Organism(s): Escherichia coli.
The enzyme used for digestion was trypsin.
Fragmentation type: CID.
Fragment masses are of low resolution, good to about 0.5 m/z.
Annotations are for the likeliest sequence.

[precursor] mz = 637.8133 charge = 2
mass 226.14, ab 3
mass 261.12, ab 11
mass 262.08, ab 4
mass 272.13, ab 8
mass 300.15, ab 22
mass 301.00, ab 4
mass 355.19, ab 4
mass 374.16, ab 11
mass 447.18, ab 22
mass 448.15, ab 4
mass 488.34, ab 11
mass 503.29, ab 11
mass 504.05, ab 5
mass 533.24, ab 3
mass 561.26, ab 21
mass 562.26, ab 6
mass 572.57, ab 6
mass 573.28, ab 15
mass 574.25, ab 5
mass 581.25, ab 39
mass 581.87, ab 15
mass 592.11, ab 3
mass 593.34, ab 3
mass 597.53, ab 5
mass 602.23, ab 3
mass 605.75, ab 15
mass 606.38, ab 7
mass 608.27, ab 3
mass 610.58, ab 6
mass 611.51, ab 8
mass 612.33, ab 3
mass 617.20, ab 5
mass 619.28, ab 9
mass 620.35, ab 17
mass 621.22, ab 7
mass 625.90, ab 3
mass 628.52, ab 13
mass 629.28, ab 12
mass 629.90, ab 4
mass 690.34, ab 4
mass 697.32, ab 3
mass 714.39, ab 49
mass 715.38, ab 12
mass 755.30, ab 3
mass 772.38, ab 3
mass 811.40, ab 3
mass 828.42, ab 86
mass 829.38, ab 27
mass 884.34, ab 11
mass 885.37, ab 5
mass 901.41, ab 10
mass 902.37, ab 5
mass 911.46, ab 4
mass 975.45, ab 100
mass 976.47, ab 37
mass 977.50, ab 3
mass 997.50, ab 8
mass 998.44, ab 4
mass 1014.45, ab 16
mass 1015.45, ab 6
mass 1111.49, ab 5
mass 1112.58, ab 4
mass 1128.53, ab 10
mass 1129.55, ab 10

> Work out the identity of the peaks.
  261.12 y2
  272.13 a2
  300.15 b2
  374.16 y3
  447.18 b3
  448.15 b3 M+1
  488.34 y8++
  503.29 y4
  533.24 a4
  561.26 b4
  562.26 b4 M+1
  581.25 y9++
  697.32 y6-NH3
  714.39 y6
  715.38 y6 M+1
  755.30 b6-NH3
  772.38 b6
  811.40 y7-NH3
  828.42 y7
  829.38 y7 M+1
  884.34 b7-NH3
  885.37 b7-NH3 M+1
  901.41 b7
  902.37 b7 M+1
  975.45 y8
  976.47 y8 M+1
  997.50 b8-NH3
  998.44 b8-NH3 M+1
  1014.45 b8
  1015.45 b8 M+1
  1111.49 b9-NH3
  1112.58 b9-NH3 M+1
  1128.53 b9

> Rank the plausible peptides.
IWM(ox)NPNELNK, 0.99

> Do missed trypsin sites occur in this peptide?
No.

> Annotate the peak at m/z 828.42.
Peak m/z 828.42 -> y7: the last 7 residues (NPNELNK), charge 1+.

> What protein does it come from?
Multidrug efflux pump subunit AcrB (acrB, P31224), residues 186 to 195.